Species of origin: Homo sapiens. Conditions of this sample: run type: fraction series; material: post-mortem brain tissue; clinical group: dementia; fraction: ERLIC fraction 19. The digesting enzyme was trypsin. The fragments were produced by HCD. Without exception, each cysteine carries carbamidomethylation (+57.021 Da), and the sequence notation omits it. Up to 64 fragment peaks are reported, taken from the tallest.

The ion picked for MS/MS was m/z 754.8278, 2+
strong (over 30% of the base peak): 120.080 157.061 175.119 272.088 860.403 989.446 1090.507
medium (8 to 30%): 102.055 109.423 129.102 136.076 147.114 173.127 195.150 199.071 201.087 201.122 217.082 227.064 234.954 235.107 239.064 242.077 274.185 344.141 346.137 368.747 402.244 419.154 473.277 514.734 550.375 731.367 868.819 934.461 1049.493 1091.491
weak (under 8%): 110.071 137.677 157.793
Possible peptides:
#1 [Acetyl]-NDFTEEEEAQVR - very high
PTMs: acetylation on the N-terminus; Error: -1.1 ppm; Bonds covered: 10 of 11; Protein match: S-phase kinase-associated protein 1 (SKP1, P63208); Species: Homo sapiens; Order taken from the database: none
Assigned peaks: 102.055 [imm(E)], 120.080 [imm(F)], 157.061 [b1], 175.119 [y1], 201.087 [int. EA], 272.088 [b2], 274.185 [y2], 402.244 [y3], 419.154 [b3], 473.277 [y4], 731.367 [y6], 860.403 [y7], 989.446 [y8], 1090.507 [y9]